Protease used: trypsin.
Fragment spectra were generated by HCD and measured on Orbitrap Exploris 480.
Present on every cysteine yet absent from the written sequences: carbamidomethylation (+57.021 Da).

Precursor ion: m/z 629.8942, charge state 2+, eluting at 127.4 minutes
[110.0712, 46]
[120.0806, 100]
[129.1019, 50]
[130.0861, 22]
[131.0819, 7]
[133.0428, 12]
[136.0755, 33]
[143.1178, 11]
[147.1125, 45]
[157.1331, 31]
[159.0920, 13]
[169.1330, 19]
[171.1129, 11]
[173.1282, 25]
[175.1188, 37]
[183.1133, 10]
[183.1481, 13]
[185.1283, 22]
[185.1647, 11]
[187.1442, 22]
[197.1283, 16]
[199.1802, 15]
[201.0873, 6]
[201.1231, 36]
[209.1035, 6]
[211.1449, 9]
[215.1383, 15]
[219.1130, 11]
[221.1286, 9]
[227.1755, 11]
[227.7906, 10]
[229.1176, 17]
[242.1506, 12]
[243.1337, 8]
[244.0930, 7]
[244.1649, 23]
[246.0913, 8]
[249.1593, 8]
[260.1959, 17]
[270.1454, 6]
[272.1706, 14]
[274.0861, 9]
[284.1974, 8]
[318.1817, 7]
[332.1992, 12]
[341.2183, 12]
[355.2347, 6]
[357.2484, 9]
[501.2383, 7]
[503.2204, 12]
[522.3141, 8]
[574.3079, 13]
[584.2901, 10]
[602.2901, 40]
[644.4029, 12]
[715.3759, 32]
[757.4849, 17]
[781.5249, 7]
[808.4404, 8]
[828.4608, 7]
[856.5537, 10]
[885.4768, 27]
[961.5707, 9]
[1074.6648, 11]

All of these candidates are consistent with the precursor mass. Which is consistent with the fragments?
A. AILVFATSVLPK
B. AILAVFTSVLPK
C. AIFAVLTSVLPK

C - AIFAVLTSVLPK. Looking at matched b and y ions, we get 7 for A, 7 for B and 9 for C.

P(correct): 0.99
Annotation: 120.0806: imm(F) | 129.1019: y1-H2O | 130.0861: y1-NH3 | 147.1125: y1 | 157.1331: a2 | 185.1283: b2 | 244.1649: y2 | 284.1974: internal AVL | 318.1817: internal FAV | 332.1992: b3 | 357.2484: y3 | 644.4029: y6 | 757.4849: y7 | 856.5537: y8 | 1074.6648: y10